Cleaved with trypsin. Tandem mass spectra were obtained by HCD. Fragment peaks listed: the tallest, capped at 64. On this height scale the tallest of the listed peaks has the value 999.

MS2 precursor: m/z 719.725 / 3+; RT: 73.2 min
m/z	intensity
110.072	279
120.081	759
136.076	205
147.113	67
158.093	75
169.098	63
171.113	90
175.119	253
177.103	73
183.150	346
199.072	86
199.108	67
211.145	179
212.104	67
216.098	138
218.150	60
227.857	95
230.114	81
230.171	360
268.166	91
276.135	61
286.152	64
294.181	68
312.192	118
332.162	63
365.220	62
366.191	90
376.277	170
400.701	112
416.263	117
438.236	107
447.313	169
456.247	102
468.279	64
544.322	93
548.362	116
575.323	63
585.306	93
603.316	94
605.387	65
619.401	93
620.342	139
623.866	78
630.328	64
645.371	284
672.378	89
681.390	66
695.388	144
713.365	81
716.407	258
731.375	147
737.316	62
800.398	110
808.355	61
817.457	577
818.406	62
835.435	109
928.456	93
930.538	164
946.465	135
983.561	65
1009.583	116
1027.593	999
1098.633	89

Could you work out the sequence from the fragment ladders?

For the precursor at m/z 719.725 in charge state 3+, the neutral mass is 2156.153 Da.

y series, C-terminal end first, starting from the mass of water plus a proton (19.018):
y1 175.119: +156.101 = R
y(n) 416.263: +241.144 = a gap, perhaps L/I + Q
y(n) 544.322: +128.059 = Q
y(n) 645.371: +101.049 = T
y(n) 716.407: +71.036 = A
y(n) 817.457: +101.050 = T
y(n) 930.538: +113.081 = L/I
y(n) 1027.593: +97.055 = P
y(n) 1098.633: +71.040 = A
MH+ exceeds the last y ion by 1058.53, corresponding to residues left unassigned

b ions: N-terminus first, starting mass one proton (1.007):
b2 199.108: +198.101 = a gap, perhaps P + T
b3 312.192: +113.084 = L/I
b5 456.247: +144.055 = a gap, perhaps G + S
b6 603.316: +147.069 = F
b7 731.375: +128.059 = Q
b8 818.406: +87.031 = S
b9 946.465: +128.059 = Q

Joining the ladders at b 946.465 and y 1098.633: 113.07 = L/I

These singly charged ions give only part of the sequence: <198.101>L<144.055>FQSQLAPLTATQ<241.144>R. Leu and Ile weigh the same, so both are written L.

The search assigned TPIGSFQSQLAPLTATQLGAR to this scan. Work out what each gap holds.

198.101 Da is TP, whose residues add up to 198.100.
144.055 Da is GS, whose residues add up to 144.053.
241.144 Da is LGA, whose residues add up to 241.143.
Its calculated mass is 2156.159 Da, and the precursor gives 2156.153.

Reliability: 0.99
Peak labels: immonium F 120.081, y1-NH3 158.093, int(AP) 169.098, a2 171.113, y1 175.119, int(PI-CO) 183.150, b2 199.108, int(PI) 211.145, int(TQ-H2O) 212.104, int(QS) 216.098, int(TQ) 230.114, int(PIG) 268.166, int(FQ) 276.135, y3-NH3 286.152, b3-H2O 294.181, b3 312.192, y4 416.263, b5-H2O 438.236, b5 456.247, y5 544.322, a6 575.323, b6-H2O 585.306, b6 603.316, int(PIGSFQ) 630.328, y6 645.371, b7-H2O 713.365, y7 716.407, b7 731.375, b8-H2O 800.398, y8 817.457, b8 818.406, b9-H2O 928.456, y9 930.538, b9 946.465, y10-H2O 1009.583, y10 1027.593, y11 1098.633